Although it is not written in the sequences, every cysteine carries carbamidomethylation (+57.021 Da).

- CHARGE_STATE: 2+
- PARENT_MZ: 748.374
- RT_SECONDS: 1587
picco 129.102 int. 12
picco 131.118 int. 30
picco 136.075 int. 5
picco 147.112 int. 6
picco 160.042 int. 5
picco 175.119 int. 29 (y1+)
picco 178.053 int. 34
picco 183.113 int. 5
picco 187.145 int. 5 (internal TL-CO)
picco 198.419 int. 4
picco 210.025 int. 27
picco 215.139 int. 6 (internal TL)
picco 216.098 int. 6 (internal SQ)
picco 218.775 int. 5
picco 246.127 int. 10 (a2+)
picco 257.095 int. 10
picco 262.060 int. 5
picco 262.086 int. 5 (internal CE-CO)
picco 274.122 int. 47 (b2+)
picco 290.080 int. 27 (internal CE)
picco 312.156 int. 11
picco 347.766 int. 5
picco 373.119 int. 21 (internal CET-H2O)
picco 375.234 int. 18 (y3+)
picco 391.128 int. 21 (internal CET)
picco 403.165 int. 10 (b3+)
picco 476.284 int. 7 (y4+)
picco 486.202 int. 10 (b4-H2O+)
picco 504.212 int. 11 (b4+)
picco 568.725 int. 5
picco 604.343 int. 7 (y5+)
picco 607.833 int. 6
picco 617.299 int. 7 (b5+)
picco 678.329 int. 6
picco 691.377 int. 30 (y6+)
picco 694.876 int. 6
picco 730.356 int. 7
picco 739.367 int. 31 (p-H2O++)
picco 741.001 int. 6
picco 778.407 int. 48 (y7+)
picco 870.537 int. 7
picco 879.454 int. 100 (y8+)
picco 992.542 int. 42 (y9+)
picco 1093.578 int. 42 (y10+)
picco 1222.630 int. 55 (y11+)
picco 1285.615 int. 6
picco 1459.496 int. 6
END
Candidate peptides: {"ICETLTSSQTSIR": 0.99}
Modifications: only the fixed ones | Theoretical neutral mass: 1494.7348 Da | Intensity explained: 73% | Bond coverage: 10 of 12 | Precursor neutral mass: 1494.733 Da

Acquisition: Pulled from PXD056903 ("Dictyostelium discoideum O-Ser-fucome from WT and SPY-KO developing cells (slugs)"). Taxon: Dictyostelium discoideum. Conditions of this sample: strain: AX3; genotype: wild type; treatment: immunoprecipitation with anti-O-Ser-fucose antibody; extract: anti-FOS immunoprecipitate. Protein cleavage by trypsin. The fragmentation method was HCD, and the measurements were made on Q Exactive Plus.